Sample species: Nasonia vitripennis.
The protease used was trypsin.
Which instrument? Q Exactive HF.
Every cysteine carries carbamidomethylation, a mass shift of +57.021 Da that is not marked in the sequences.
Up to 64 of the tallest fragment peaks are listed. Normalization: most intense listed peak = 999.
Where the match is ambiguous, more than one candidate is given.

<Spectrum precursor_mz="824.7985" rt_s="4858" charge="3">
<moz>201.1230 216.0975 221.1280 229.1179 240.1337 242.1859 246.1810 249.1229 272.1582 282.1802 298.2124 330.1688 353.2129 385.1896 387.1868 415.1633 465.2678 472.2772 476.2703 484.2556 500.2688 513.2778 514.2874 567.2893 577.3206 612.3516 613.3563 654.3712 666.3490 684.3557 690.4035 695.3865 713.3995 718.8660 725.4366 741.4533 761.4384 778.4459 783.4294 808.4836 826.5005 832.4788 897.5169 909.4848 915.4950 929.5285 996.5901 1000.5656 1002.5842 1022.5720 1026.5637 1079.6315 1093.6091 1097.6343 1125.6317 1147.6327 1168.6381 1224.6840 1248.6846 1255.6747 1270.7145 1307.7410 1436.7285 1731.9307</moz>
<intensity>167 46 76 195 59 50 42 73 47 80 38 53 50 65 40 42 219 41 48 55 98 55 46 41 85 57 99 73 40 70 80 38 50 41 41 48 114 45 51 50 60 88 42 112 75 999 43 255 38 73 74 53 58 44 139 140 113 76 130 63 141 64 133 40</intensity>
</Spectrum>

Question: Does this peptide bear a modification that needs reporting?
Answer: No, none to report.

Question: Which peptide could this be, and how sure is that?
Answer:
#1 VETGILKPGMVVTFAPAALTTEVK	99%

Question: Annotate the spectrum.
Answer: 246.1810 [y2+], 476.2703 [y4+], 577.3206 [y5+], 690.4035 [y6+], 761.4384 [y7+], 832.4788 [y8+], 929.5285 [y9+], 465.2678 [y9++], 1000.5656 [y10+], 1147.6327 [y11+], 1248.6846 [y12+], 1731.9307 [y17+], 229.1179 [b2+], 330.1688 [b3+], 387.1868 [b4+], 500.2688 [b5+], 613.3563 [b6+], 741.4533 [b7+], 1026.5637 [b10+], 1125.6317 [b11+], 1307.7410 [b13-H2O+], 654.3712 [b13-H2O++], 201.1230 [a2+], 472.2772 [a5+], 1097.6343 [a11+], 221.1280 [internal-TF-CO], 240.1337 [internal-APA], 242.1859 [internal-LK], 249.1229 [internal-TF], 272.1582 [internal-TGI], 385.1896 [internal-PGMV], 484.2556 [internal-PGMVV]

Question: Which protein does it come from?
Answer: Elongation factor 1-alpha (100114989, A0A7M7G2S6), residues 267 to 290.